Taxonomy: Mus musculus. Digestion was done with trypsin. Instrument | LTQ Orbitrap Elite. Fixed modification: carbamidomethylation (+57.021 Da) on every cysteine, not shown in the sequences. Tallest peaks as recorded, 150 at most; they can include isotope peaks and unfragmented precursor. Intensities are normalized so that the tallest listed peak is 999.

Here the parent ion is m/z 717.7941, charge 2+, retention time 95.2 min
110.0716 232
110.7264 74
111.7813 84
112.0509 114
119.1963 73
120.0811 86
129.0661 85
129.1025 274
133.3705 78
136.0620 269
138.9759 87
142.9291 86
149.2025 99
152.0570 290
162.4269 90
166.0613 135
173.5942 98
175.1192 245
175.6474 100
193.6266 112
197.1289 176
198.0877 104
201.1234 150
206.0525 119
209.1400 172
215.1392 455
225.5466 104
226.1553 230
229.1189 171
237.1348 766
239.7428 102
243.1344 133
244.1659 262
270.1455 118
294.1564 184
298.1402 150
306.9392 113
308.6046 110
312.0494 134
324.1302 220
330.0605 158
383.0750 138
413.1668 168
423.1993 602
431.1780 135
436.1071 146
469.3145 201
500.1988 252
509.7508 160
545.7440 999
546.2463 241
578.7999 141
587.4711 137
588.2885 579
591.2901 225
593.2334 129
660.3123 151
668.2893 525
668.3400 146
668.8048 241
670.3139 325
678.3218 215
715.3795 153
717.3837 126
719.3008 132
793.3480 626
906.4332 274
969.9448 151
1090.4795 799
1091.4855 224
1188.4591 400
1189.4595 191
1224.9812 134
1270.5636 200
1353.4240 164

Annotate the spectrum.
b11-H3PO4^2 (545.7440) | b11-H3PO4 (1090.4795) | b2 (237.1348) | b8 (793.3480) | b4 (423.1993) | b11 (1188.4591) | b9 (906.4332) | b11-H3PO4^2 13C (546.2463) | p-H3PO4^2 (668.8048) | imm H (110.0716) | b6 (591.2901) | b11-H3PO4 13C (1091.4855) | internal HGE (324.1302) | b7 (678.3218) | b11 13C (1189.4595) | b3 (294.1564) | a2 (209.1400) | y2-H2O (229.1189) | b7-H2O (660.3123) | internal EPA (298.1402) | y4-H3PO4 (431.1780)

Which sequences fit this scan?
VHGEPASDLS(ph)DID (confident, 99%)

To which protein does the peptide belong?
Bromodomain-containing protein 1 (Brd1, G5E8P1), residues 1046 to 1058.